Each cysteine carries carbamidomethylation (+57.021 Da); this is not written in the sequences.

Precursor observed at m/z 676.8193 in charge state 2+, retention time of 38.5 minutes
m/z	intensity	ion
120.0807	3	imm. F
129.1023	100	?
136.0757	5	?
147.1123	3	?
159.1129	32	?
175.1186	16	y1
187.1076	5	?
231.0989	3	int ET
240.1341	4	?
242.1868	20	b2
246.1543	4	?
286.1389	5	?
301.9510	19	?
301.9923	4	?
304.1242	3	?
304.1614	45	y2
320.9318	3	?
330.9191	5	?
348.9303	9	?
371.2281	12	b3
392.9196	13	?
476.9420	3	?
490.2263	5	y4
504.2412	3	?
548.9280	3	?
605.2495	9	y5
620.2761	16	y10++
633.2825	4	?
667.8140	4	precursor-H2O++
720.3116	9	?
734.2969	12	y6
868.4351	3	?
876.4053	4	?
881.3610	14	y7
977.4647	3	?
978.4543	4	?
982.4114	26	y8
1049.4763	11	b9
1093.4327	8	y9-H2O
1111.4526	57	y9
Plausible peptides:
1) IKETFEDADER (0.99)
Molecular formula: C57H89N15O23; Intensity explained: 51%; Bonds covered: 9 of 10; Precursor neutral mass: 1351.624 Da; Peptide ends: one end was not made by the enzyme

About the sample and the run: The sample under study is from Arabidopsis thaliana. Conditions of this sample: strain: Columbia-0; genotype: wild type. Protein cleavage by trypsin. Recorded with HCD fragmentation (instrument: Q Exactive HF).